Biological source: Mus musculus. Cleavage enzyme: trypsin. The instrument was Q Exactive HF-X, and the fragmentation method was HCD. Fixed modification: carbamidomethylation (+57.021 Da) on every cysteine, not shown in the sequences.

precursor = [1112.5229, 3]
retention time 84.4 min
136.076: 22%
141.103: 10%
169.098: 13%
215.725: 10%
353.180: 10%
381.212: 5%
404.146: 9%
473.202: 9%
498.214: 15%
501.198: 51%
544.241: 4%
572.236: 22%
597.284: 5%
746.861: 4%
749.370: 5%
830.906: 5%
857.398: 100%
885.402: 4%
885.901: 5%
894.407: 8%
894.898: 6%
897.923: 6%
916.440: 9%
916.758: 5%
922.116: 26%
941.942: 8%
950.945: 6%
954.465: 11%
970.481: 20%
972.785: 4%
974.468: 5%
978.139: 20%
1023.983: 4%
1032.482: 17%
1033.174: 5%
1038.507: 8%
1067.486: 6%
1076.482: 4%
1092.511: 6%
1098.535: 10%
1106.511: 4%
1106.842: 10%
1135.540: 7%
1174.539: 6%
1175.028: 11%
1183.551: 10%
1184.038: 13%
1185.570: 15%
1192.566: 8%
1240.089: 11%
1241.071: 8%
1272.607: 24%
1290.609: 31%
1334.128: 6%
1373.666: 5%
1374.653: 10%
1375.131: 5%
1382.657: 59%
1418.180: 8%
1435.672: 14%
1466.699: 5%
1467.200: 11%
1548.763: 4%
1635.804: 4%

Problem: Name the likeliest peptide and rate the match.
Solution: (pyro)-QEYPAPSPVNSHVSSHSLYSSQLPYVCYR
Match confidence: 0.99

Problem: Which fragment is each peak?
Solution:
- 136.076: Y immonium
- 141.103: int. PA-CO
- 169.098: int. PA
- 353.180: int. PAPS
- 381.212: int. PSPV
- 404.146: b3
- 473.202: a4
- 498.214: y3
- 501.198: b4
- 544.241: a5
- 572.236: b5
- 597.284: y4
- 857.398: y6
- 885.402: b17-H2O²⁺
- 885.901: b17-NH3²⁺
- 894.407: b17²⁺
- 941.942: b18-H2O²⁺
- 950.945: b18²⁺
- 970.481: y7
- 978.139: y26³⁺
- 1023.983: b19-NH3²⁺
- 1032.482: b19²⁺
- 1067.486: b20-NH3²⁺
- 1098.535: y8
- 1106.511: prec-H2O³⁺
- 1106.842: prec-NH3³⁺
- 1135.540: y19²⁺
- 1174.539: b22-H2O²⁺
- 1175.028: b22-NH3²⁺
- 1183.551: b22²⁺
- 1184.038: y20-NH3²⁺
- 1185.570: y9
- 1192.566: y20²⁺
- 1240.089: b23²⁺
- 1272.607: y10
- 1290.609: y22²⁺
- 1334.128: y23²⁺
- 1373.666: y24-H2O²⁺
- 1382.657: y24²⁺
- 1418.180: y25²⁺
- 1435.672: y11
- 1466.699: y26²⁺
- 1467.200: y26²⁺+i
- 1548.763: y12
- 1635.804: y13